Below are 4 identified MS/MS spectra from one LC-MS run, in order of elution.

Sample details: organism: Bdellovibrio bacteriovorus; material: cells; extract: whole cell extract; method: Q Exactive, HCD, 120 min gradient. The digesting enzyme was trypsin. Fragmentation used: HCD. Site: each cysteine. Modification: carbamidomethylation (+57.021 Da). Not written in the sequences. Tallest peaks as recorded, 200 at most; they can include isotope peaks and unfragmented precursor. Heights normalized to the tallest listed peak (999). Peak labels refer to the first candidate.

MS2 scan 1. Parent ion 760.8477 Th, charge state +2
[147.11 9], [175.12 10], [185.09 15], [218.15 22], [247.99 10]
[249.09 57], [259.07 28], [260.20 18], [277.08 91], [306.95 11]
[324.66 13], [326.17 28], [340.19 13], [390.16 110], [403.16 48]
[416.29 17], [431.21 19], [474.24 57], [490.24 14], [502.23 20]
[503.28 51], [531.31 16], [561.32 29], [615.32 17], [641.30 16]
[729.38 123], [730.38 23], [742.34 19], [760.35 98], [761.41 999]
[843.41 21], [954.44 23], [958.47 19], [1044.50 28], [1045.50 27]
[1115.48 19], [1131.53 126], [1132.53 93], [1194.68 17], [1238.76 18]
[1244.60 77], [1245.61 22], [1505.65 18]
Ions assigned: 147.11 = y1, 218.15 = y2, 249.09 = a2, 259.07 = b2-H2O, 277.08 = b2, 326.17 = b3-CH4SO, 503.28 = y5, 729.38 = y7, 730.38 = y7 13C, 843.41 = y8, 1044.50 = y10, 1045.50 = y10 13C, 1131.53 = y11, 1132.53 = y11 13C, 1244.60 = y12, 1245.61 = y12 13C
Match: M[Oxidation]EISSNNPELGDAK
Posterior probability: 0.99
Precursor mass error: -1.0 ppm
Intensity explained: 33%
Observed mass: 1519.681 Da
Residues whose order the peaks leave open: M1-E2, S5-N6, P8-E9, L10-D12

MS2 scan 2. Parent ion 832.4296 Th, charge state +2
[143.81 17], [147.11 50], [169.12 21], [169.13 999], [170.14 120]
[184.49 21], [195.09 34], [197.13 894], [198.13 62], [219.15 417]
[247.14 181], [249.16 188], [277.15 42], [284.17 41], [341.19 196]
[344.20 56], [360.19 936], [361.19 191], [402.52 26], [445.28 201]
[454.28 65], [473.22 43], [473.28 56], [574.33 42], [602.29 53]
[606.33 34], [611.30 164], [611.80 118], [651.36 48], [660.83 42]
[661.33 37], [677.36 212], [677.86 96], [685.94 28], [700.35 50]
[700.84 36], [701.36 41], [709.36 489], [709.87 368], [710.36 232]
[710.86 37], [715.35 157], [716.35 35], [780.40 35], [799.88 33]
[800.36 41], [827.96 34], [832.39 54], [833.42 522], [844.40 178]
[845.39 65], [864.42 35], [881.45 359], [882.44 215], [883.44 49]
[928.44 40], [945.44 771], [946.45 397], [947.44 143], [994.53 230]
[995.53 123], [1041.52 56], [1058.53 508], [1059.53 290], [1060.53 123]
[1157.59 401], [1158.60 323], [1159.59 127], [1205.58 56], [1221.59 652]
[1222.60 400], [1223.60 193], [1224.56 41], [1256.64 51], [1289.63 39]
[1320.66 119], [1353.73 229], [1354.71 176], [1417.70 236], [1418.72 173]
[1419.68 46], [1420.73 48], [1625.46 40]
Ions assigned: 147.11 = y1, 169.13 = int(VP-CO), 170.14 = int(VP-CO) 13C, 195.09 = int(GH), 197.13 = int(VP), 198.13 = int(VP) 13C, 219.15 = a2, 247.14 = b2, 249.16 = int(YI-CO), 277.15 = int(YI), 284.17 = y2, 341.19 = y3, 344.20 = b3, 360.19 = int(PVY), 361.19 = int(PVY) 13C, 454.28 = y4, 473.22 = y8 2+, 473.28 = int(PVYI), 602.29 = y10-H2O 2+, 606.33 = b5, 611.30 = y10 2+, 611.80 = y10 2+ 13C, 651.36 = y6-CH4SO, 660.83 = y11 2+, 661.33 = y11 2+ 13C, 677.36 = y12-CH4SO 2+, 677.86 = y12-CH4SO 2+ 13C, 700.35 = y12-H2O 2+, 700.84 = y12-NH3 2+, 709.36 = y12 2+, 709.87 = y12 2+ 13C, 715.35 = y6, 716.35 = y6 13C, 780.40 = y7-CH4SO, 844.40 = y7, 881.45 = y8-CH4SO, 945.44 = y8, 946.45 = y8 13C, 947.44 = y8 13C2, 994.53 = y9-CH4SO, 995.53 = y9-CH4SO 13C, 1058.53 = y9, 1059.53 = y9 13C, 1157.59 = y10-CH4SO, 1158.60 = y10-CH4SO 13C, 1159.59 = y10-CH4SO 13C2, 1221.59 = y10, 1222.60 = y10 13C, 1223.60 = y10 13C2, 1320.66 = y11, 1417.70 = y12
Match: FVPVYITENM[Oxidation]IGHK
Posterior probability: 0.99
Precursor mass error: +0.4 ppm
Intensity explained: 81%
Observed mass: 1662.845 Da
Residues whose order the peaks leave open: F1-V2, N9-M10

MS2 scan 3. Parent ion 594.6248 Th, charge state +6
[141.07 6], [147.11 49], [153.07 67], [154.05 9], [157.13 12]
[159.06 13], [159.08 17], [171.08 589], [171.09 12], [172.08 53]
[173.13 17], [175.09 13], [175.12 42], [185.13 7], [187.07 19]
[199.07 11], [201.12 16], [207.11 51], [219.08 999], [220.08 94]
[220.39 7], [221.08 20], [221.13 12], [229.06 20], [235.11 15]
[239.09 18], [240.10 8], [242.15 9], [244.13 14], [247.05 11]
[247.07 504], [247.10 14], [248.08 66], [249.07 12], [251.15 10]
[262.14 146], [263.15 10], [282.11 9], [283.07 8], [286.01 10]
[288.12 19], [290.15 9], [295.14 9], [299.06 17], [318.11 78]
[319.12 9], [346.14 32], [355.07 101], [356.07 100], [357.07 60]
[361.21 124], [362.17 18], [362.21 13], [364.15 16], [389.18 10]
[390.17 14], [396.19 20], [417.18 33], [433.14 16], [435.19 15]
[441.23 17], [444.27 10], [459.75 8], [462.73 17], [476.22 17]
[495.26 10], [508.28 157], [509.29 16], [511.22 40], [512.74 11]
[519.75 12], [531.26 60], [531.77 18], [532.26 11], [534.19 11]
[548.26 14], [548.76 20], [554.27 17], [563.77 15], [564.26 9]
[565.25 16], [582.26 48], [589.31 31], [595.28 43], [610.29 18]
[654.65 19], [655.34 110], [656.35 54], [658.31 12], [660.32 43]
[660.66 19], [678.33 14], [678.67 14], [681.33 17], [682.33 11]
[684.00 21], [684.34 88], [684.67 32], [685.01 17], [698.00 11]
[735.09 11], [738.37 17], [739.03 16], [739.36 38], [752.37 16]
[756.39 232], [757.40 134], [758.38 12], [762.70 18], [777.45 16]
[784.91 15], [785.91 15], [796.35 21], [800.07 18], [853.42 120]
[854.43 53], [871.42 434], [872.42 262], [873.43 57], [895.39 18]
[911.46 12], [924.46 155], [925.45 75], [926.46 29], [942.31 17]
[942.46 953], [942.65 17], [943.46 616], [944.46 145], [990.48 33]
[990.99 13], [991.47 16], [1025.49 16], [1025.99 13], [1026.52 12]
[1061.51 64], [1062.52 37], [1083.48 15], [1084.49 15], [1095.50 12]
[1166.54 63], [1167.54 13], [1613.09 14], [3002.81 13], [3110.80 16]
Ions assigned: 141.07 = b2-H2O, 159.08 = b2, 175.12 = y1, 290.15 = y2, 390.17 = b8-NH3 2+, 462.73 = y7 2+, 476.22 = y3, 511.22 = b10-NH3 2+, 519.75 = b10 2+, 531.26 = y8 2+, 548.26 = b11 2+, 554.27 = b6-H2O, 589.31 = y4, 660.32 = y17 3+, 660.66 = y17 3+ 13C, 684.00 = y18 3+, 738.37 = y19 3+, 752.37 = y5, 784.91 = y13 2+, 796.35 = b8, 853.42 = y6, 854.43 = y6 13C, 924.46 = y7, 925.45 = y7 13C, 926.46 = y7 13C2, 1025.49 = y18 2+, 1025.99 = y18 2+ 13C, 1061.51 = y8, 1062.52 = y8 13C, 1095.50 = b11, 1166.54 = b12, 1167.54 = b12 13C
Match: ASLDGQHSIEGALAYATGDHSGLHIHATYLWDR
Posterior probability: 0.90
Precursor mass error: +0.7 ppm
Intensity explained: 12%
Observed mass: 3561.705 Da
Residues whose order the peaks leave open: A1-S2, L3-S8, I9-E10, L13-A14, T17-H20, S21-I25

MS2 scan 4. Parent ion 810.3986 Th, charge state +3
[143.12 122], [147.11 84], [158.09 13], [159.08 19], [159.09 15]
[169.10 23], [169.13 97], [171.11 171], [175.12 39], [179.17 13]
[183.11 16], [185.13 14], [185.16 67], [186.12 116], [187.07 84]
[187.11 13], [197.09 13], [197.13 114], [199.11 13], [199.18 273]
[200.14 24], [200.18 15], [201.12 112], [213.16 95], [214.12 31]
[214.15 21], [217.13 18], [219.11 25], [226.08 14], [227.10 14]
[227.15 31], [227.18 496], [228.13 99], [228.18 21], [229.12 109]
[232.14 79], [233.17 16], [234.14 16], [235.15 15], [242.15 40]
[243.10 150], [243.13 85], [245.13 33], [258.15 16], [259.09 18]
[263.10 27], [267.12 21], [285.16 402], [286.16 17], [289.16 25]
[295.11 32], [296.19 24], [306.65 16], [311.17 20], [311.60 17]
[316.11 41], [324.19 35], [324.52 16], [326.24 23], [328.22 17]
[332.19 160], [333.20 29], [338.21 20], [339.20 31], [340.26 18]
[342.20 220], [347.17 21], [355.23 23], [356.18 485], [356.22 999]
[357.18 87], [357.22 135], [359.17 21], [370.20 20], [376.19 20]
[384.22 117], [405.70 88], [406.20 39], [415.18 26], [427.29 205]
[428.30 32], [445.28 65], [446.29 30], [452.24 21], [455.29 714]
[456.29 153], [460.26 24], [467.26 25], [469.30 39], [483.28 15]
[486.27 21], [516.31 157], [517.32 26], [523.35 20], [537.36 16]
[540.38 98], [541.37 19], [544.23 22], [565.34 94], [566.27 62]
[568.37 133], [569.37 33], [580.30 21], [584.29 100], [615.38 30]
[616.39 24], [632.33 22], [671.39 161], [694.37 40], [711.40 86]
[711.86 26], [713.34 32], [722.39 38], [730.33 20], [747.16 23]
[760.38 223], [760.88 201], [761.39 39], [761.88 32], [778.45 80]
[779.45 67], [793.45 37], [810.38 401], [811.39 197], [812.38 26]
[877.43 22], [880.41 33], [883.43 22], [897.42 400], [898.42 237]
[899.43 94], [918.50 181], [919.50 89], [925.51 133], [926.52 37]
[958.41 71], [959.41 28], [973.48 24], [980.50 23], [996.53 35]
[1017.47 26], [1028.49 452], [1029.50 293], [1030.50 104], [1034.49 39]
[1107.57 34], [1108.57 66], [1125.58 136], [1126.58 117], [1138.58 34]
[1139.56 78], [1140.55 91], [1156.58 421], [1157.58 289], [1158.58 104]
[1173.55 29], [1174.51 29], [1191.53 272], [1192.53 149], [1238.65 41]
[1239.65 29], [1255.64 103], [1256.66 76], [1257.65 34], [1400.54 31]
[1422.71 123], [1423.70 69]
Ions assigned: 158.09 = y1-NH3, 175.12 = y1, 214.15 = a2, 242.15 = b2, 289.16 = y2, 338.21 = b3-NH3, 355.23 = b3, 405.70 = y6 2+, 406.20 = y6 2+ 13C, 452.24 = b4-NH3, 565.34 = b5-NH3, 566.27 = y4, 694.37 = b6-NH3, 711.40 = b6, 713.34 = y5, 793.45 = b7-NH3, 897.42 = y7, 898.42 = y7 13C, 899.43 = y7 13C2, 996.53 = b9, 1107.57 = b10-H2O, 1108.57 = b10-NH3, 1125.58 = b10, 1126.58 = b10 13C, 1174.51 = y9-NH3, 1191.53 = y9, 1192.53 = y9 13C, 1238.65 = b11, 1239.65 = b11 13C
Match: QLLNIEVGEEIYMSPFNYNR
Posterior probability: 0.90
Precursor mass error: +0.3 ppm
Intensity explained: 16%
Observed mass: 2428.174 Da
Residues whose order the peaks leave open: Q1-L2, N4-E6, V7-E9, Y12-M13, N17-Y18